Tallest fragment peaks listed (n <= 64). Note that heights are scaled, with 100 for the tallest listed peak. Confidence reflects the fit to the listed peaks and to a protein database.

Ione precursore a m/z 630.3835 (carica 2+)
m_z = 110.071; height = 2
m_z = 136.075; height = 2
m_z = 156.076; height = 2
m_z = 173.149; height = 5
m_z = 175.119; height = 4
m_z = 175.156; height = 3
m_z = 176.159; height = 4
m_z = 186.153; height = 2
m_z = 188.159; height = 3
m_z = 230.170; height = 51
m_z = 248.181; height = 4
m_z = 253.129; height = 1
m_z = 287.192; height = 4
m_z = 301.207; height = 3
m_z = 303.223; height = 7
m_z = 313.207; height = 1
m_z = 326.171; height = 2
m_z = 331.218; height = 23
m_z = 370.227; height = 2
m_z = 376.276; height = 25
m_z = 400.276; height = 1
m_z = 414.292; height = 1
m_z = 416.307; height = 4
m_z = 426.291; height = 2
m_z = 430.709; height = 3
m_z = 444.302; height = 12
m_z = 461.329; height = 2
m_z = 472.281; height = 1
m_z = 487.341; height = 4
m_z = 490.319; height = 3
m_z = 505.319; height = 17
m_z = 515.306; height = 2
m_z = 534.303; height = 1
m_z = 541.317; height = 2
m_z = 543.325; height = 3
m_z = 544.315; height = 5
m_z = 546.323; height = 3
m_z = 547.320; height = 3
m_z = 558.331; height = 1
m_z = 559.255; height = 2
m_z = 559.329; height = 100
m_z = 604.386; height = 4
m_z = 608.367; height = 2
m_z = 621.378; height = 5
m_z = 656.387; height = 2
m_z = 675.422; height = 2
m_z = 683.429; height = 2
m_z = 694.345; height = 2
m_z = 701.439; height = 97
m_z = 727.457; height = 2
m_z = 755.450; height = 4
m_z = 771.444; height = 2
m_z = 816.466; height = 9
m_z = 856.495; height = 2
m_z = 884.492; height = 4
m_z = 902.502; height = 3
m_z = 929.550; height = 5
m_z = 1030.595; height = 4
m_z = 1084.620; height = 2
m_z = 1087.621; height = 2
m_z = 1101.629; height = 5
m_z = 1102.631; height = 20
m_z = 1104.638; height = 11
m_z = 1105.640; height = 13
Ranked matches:
1. [+229.1629]-TLDPVEK[+229.1629] [0.99]
Molecular formula: C51[13C]8H100N10[15N]2O17 | Calculated mass: 1258.7538 Da | Precursor mass error: -1.1 ppm | Share of listed intensity explained: 72% | Bond coverage: 6 of 6 | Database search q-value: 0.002 | Observed mass: 1258.752 Da | Peptide ends: one end was not made by the enzyme | Stretches of unproven order: none
Ion assignments:
559.329 → b3
701.439 → y4
230.170 → tag ion
376.276 → y1
331.218 → b1
505.319 → y2
444.302 → b2
816.466 → y5
303.223 → a1
621.378 → p-H2O^2
929.550 → y6
884.492 → b6
604.386 → y3
755.450 → b5
416.307 → a2
727.457 → a5
656.387 → b4
541.317 → b3-H2O
683.429 → y4-H2O
426.291 → b2-H2O
856.495 → a6
326.171 → int(LDP)

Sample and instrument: Species in the dataset: Homo sapiens and Mus musculus. Recorded for this sample: method: TMT isobaric labelling, high pH reversed-phase fractionation, nanoLC-MS/MS DDA; fraction: fraction 10. Protease: trypsin. Fragmentation was carried out by HCD.